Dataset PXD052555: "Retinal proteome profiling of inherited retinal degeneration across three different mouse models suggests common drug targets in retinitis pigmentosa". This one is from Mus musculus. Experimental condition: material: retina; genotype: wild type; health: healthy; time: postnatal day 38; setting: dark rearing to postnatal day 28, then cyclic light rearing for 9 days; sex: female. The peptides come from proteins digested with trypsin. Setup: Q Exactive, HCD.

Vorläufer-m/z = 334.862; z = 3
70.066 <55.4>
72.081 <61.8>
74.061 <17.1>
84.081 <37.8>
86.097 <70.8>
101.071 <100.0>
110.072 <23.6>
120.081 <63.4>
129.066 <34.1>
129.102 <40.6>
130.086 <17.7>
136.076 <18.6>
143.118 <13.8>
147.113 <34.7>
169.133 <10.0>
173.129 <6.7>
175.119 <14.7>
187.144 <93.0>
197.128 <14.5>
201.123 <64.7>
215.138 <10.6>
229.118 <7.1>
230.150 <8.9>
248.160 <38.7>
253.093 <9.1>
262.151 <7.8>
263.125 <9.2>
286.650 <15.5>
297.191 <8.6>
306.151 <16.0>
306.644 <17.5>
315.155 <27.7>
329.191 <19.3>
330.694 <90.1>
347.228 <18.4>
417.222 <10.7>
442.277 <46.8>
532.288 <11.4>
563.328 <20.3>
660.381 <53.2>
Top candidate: SRLTSVPSR (0.50); alternatively GATIPYRPK (0.20)
Neutral mass: 1001.564 Da
Peak labels for the first candidate:
- imm(P), 70.066
- imm(V), 72.081
- imm(T), 74.061
- imm(L/I), 86.097
- y1, 175.119
- y2, 262.151
- precursor-17(3+), 329.191